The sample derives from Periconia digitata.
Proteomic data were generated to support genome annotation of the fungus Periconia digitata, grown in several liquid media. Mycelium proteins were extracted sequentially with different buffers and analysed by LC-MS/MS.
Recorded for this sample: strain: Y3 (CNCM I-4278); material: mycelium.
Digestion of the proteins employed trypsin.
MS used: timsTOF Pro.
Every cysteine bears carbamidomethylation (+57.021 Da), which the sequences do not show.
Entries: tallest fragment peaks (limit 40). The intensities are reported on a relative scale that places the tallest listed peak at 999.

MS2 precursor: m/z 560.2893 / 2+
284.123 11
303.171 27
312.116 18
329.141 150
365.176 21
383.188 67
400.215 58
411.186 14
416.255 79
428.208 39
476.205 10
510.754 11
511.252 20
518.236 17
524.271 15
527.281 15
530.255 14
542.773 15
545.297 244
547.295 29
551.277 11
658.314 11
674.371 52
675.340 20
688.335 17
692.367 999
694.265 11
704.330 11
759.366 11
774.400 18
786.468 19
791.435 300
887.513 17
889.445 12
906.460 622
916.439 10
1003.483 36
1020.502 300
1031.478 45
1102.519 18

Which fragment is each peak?
y2: 303.171
y3: 416.255
y4: 545.297
y5: 692.367
y6: 791.435
y7: 906.460
y8: 1020.502
y8++: 510.754
b3: 329.141
b4: 428.208
b6: 704.330
y4-H2O: 527.281
y5-NH3: 675.340
y6-NH3: 774.400
y7-NH3: 889.445
y8-NH3: 1003.483
b3-NH3: 312.116
b4-NH3: 411.186
a4: 400.215
prec-H2O++: 551.277

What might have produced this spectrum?
  VNDVFELQR [confident, 99%]

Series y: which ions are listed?
y2, y3, y4, y5, y6, y7 and y8.

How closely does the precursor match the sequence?
Against the calculated m/z of 560.2933, the error is -7.1 ppm.

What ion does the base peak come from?
At m/z 692.367: y5, corresponding to the last 5 residues (FELQR), charge 1+.